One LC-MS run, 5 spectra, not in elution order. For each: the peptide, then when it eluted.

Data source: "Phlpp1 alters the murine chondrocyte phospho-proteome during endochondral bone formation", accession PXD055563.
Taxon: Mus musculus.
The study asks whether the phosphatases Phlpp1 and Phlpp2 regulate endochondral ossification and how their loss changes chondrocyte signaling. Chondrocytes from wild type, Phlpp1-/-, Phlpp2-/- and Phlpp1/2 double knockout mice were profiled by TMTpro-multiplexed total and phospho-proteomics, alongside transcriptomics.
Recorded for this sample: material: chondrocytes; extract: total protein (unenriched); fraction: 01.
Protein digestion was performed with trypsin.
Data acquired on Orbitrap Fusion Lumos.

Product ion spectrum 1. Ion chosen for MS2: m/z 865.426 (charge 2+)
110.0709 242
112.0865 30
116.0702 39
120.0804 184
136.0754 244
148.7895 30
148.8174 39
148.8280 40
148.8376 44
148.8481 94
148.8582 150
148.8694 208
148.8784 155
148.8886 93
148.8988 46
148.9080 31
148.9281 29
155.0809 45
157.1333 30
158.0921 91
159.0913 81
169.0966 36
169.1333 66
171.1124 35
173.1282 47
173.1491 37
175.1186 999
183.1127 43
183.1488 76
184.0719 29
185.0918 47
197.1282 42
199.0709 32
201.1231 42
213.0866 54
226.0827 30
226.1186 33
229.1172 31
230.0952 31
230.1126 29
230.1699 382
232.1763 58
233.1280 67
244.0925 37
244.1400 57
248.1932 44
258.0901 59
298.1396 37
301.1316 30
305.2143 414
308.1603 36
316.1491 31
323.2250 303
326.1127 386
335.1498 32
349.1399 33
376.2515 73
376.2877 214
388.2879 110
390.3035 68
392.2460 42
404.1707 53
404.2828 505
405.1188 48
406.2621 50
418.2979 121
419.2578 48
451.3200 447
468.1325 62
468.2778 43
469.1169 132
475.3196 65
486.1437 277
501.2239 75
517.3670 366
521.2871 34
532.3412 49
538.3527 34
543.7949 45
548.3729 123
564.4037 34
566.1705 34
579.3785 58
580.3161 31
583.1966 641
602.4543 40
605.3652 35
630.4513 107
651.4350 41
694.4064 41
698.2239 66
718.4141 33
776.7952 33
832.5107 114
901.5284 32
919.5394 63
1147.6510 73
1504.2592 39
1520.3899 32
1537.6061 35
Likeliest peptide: [TMTpro]-VLISDSLDPC[Carbamidomethyl]C[Trioxidation]R
Probability correct: 0.90
What each peak is:
ion	m/z
y1	175.12
y4	583.20
b1	404.28
tag ion	305.21
y2	326.11
b2	517.37
y3	486.14
a1	376.29
y3-NH3	469.12
b5	832.51
b3	630.45
y1-NH3	158.09
b8	1147.65
y5	698.22
b6	919.54
y3-H2O	468.13
a3	602.45
ISD-H2O internal	298.14
y4-NH3	566.17
b6-H2O	901.53
ISD internal	316.15
immonium R-NH3	112.09
tR = 93.7 min

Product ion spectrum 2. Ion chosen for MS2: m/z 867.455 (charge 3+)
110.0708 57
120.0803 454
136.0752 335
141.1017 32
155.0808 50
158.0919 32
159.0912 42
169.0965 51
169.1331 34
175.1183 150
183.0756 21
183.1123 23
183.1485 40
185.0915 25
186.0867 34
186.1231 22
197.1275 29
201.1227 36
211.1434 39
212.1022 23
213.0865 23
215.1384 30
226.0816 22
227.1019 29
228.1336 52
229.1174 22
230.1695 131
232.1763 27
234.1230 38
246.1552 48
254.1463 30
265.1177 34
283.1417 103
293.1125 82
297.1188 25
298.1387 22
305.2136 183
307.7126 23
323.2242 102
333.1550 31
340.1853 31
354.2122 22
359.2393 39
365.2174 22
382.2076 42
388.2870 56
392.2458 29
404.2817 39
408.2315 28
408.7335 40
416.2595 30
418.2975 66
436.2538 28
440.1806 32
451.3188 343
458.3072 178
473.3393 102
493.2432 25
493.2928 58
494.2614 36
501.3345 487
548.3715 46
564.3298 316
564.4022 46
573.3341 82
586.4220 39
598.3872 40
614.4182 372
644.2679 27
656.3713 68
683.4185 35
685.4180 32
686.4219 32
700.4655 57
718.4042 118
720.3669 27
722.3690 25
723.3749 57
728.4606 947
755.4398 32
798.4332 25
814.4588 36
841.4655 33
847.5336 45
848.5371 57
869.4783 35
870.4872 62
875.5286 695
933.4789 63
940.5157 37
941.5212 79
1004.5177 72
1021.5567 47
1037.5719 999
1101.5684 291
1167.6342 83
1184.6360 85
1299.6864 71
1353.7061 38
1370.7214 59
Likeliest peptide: [TMTpro]-PVLNFYEANFPANVM[Oxidation]DVIAR
Probability correct: 0.99
What each peak is:
ion	m/z
y10-CH4SO	1037.57
b4	728.46
b5	875.53
b2	501.33
immonium F	120.08
b3	614.42
immonium Y	136.08
y10	1101.57
tag ion	305.21
y4	458.31
y1	175.12
PAN internal	283.14
a2	473.34
y11-CH4SO	1184.64
b7	1167.63
y5	573.33
YE internal	293.11
y9	1004.52
y6-CH4SO	656.37
y8	933.48
a4	700.47
LN internal	228.13
PA internal	169.10
y2	246.16
b6-NH3	1021.56
a5	847.53
PANV internal	382.21
a3	586.42
y3	359.24
y9-CH4SO	940.52
y8-CH4SO	869.48
AN internal	186.09
YE-CO internal	265.12
PA-CO internal	141.10
y7-CH4SO	755.44
FYE internal	440.18
y1-NH3	158.09
ANF internal	333.16
PANVM[Oxidation]D internal	644.27
y6	720.37
tR = 118.5 min

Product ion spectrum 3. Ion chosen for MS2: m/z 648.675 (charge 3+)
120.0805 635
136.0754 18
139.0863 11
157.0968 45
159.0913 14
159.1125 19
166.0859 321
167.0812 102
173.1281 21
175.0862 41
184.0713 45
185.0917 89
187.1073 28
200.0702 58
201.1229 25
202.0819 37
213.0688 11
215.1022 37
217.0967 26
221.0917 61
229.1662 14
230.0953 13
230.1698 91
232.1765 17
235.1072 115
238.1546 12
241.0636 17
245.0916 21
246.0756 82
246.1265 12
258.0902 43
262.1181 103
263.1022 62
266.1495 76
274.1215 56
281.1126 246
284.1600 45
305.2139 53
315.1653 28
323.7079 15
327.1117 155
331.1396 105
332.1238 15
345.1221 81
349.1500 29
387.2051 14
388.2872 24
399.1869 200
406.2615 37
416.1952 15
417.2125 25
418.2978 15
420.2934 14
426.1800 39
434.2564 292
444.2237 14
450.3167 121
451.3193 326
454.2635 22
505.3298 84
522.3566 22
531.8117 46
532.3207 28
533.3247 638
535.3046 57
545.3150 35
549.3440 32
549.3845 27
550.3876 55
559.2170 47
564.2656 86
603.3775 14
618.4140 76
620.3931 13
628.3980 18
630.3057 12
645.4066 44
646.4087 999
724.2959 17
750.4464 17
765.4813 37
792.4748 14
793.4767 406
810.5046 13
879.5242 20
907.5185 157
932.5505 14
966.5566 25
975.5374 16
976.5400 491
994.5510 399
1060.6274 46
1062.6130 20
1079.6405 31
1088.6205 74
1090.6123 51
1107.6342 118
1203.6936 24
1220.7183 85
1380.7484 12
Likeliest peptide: [TMTpro]-EVIFNSLLC[Carbamidomethyl]PSVDF
Probability correct: 0.99
What each peak is:
ion	m/z
b3	646.41
b2	533.32
immonium F	120.08
b6-H2O	976.54
b4	793.48
b6	994.55
y1	166.09
b1	434.26
y2	281.11
PSVD internal	399.19
b5	907.52
C[Carbamidomethyl]PS-H2O internal	327.11
b7	1107.63
FNS-H2O internal	331.14
FN internal	262.12
PS-H2O internal	167.08
PS internal	185.09
y5	564.27
b8	1220.72
a2	505.33
C[Carbamidomethyl]PS internal	345.12
PSV-H2O internal	266.15
a3	618.41
y2-H2O	263.10
LC[Carbamidomethyl] internal	274.12
tag ion	305.21
b7-NH3	1090.61
PS-CO internal	157.10
PSV internal	284.16
NS-H2O internal	184.07
C[Carbamidomethyl]P internal	258.09
a4	765.48
VD internal	215.10
NS internal	202.08
a1	406.26
a7	1079.64
FNS internal	349.15
NSL internal	315.17
SV internal	187.11
a6	966.56
SL internal	201.12
b8-NH3	1203.69
SL-CO internal	173.13
a5	879.52
SV-CO internal	159.11
b3-H2O	628.40
y6	724.30
LLC[Carbamidomethyl] internal	387.21
C[Carbamidomethyl]P-CO internal	230.10
b9	1380.75
LC[Carbamidomethyl]-CO internal	246.13
tR = 129.5 min

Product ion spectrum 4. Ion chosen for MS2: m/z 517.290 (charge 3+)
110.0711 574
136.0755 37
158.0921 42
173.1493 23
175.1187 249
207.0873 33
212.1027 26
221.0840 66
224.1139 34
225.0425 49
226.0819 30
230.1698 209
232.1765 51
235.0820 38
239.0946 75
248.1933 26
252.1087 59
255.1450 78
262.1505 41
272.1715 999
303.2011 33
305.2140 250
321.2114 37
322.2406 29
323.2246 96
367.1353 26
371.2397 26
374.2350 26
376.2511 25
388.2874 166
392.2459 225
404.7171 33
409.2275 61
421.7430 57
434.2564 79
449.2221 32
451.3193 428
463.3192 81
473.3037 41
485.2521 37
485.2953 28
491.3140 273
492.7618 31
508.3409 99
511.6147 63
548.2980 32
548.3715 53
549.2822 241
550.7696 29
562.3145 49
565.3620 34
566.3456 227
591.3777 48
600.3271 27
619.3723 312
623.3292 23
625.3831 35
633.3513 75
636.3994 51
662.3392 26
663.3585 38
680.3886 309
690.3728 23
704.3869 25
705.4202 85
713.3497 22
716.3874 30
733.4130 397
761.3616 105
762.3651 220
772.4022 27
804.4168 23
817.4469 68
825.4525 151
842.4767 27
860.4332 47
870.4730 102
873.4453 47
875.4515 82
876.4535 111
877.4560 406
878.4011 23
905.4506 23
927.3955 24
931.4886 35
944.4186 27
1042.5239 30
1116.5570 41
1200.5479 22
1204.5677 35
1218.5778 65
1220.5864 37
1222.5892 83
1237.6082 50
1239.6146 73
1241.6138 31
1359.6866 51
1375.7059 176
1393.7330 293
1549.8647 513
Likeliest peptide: [TMTpro]-SVQNHNN[Deamidated]K[TMTpro]
Probability correct: 0.99
What each peak is:
ion	m/z
immonium H	110.07
precursor	1549.86
y1	451.32
b4	733.41
b3	619.37
y3	680.39
b2	491.31
tag ion	305.21
y2	566.35
b1	392.25
b5	870.47
a4	705.42
a2	463.32
y4	817.45
precursor-NH3+++	511.61
y4++	409.23
a3	591.38
b2-H2O	473.30
y3-NH3	663.36
y5	931.49
b6++	492.76
b4-NH3	716.39
y6-NH3	1042.52
a5	842.48
HNN[Deamidated] internal	367.14
tR = 25.3 min

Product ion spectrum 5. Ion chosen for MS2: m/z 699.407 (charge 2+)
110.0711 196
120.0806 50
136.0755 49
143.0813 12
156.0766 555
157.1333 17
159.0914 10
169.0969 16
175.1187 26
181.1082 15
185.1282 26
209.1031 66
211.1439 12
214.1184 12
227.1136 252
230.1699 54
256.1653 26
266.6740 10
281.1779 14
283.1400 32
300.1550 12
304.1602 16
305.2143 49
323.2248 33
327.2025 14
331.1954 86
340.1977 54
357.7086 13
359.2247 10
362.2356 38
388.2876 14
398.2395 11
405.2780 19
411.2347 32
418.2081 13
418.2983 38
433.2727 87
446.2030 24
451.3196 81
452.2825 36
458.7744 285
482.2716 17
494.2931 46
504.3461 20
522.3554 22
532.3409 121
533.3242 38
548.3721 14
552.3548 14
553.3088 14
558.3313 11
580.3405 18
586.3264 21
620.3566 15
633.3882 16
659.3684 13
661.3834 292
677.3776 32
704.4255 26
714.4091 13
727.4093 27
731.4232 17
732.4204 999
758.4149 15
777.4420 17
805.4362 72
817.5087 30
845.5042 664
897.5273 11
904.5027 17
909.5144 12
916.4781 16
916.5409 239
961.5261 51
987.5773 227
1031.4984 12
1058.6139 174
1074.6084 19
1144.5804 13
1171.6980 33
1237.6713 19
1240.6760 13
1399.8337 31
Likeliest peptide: [TMTpro]-GAVEALAAALAH
Probability correct: 0.99
What each peak is:
ion	m/z
b5	732.42
b6	845.50
y1	156.08
b4	661.38
y2	227.11
b7	916.54
b8	987.58
immonium H	110.07
b9	1058.61
b3	532.34
b2	433.27
y2-H2O	209.10
y3	340.20
tag ion	305.21
b1	362.24
b10	1171.70
y4	411.23
a6	817.51
AL internal	185.13
ALA internal	256.17
a5	704.43
a3	504.35
a2	405.28
AL-CO internal	157.13
y5	482.27
a4	633.39
ALAA internal	327.20
y6	553.31
b5-H2O	714.41
AAA internal	214.12
AA internal	143.08
AVE internal	300.16
tR = 110.4 min